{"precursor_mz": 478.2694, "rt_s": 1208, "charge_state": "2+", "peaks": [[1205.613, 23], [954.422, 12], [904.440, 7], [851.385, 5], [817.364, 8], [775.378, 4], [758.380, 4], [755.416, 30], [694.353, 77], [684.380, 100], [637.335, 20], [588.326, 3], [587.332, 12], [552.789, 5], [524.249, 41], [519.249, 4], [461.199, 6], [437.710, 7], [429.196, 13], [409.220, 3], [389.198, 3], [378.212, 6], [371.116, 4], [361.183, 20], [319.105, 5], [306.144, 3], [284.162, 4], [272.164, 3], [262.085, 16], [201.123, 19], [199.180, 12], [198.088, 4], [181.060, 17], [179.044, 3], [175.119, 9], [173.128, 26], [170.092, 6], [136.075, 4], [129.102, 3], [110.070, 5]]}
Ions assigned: 175.12 is y1 +R, 587.33 is y5, 684.38 is y6 +P, 755.42 is y7 +A, 378.21 is y7²⁺, 201.12 is b2 +SI, 272.16 is b3 +A, 173.13 is a2
Match: SIAPGQNIR (prob. 0.95)
Mods: none; Monoisotopic mass: 954.5247 Da; Matched intensity: 37%; Cleavages seen: 4 of 8; Source protein: CTTNBP2 N-terminal-like protein (Naus, Q8SX68); Location: 422-430; Taxon: Drosophila melanogaster; Neutral mass: 954.524 Da
Another precursor seems to contribute: NM[+15.9949]GLYGER (2+, m/z 478.22): 262.09 is b2, 361.18 is y3, 524.25 is y4, 637.34 is y5, 694.35 is y6

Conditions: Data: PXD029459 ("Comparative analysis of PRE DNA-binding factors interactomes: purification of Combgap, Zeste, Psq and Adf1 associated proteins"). Taxon: Drosophila melanogaster. The proteins had been digested by trypsin. Spectrometer: Orbitrap Fusion Lumos.